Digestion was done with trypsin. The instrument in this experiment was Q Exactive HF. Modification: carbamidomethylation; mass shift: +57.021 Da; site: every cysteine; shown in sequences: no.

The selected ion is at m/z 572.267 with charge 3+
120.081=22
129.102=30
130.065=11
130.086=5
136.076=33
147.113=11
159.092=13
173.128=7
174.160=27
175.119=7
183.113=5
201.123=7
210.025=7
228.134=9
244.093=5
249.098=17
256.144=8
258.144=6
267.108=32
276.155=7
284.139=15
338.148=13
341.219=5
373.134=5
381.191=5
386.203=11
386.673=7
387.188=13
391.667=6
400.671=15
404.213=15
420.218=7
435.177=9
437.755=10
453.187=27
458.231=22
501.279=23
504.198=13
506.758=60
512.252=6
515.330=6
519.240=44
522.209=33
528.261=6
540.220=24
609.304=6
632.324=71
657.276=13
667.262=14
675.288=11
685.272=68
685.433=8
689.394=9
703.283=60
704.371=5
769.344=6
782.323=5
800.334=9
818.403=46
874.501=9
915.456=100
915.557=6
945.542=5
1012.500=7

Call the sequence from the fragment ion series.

Given a precursor m/z of 572.267 and a charge of 3+, the neutral mass equals 1713.779 Da.

y series read C-terminus first; origin at water plus a proton (19.018):
y1 147.113: +128.095 = K
y2 276.155: +129.042 = E
y3 404.213: +128.058 = Q
y4 519.240: +115.027 = D
y5 632.324: +113.084 = L/I
y6 818.403: +186.079 = W
y7 915.456: +97.053 = P
y8 1012.500: +97.044 = P
Last y ion to whole peptide (MH+): 702.29 = a stretch of undetermined residues

b ions: N-terminus first, starting mass one proton (1.007):
b2 267.108: +266.101 = a gap (could be E + H, in either order)
b3 453.187: +186.079 = W
b4 540.220: +87.033 = S
b5 703.283: +163.063 = Y
b6 800.334: +97.051 = P

These singly charged ions give only part of the sequence: {266.101}WSYPPWLDQEK. Read L as L or I.

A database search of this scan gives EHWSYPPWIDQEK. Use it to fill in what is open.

266.101: EH, 266.102 by calculation
Total: 1713.779 Da calculated, 1713.779 Da from the precursor.

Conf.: 99%
Interpreted peaks: 915.456 [y7] | 632.324 [y5] | 685.272 [b5-H2O] | 703.283 [b5] | 506.758 [y8(2+)] | 818.403 [y6] | 519.240 [y4] | 522.209 [b4-H2O] | 136.076 [Y immonium] | 267.108 [b2] | 129.102 [y1-H2O] | 453.187 [b3] | 540.220 [b4] | 458.231 [y7(2+)] | 249.098 [b2-H2O] | 284.139 [internal-PW] | 400.671 [b6(2+)] | 404.213 [y3] | 159.092 [W immonium] | 387.188 [y3-NH3] | 147.113 [y1] | 675.288 [a5] | 386.203 [y3-H2O] | 800.334 [b6] | 435.177 [b3-H2O] | 256.144 [internal-PW-CO] | 1012.500 [y8] | 276.155 [y2] | 391.667 [b6-H2O(2+)] | 609.304 [internal-PPWID] | 512.252 [internal-PWID] | 258.144 [y2-H2O] | 373.134 [internal-DQE] | 244.093 [internal-DQ] | 130.086 [y1-NH3] | 381.191 [internal-PPW] | 782.323 [b6-H2O]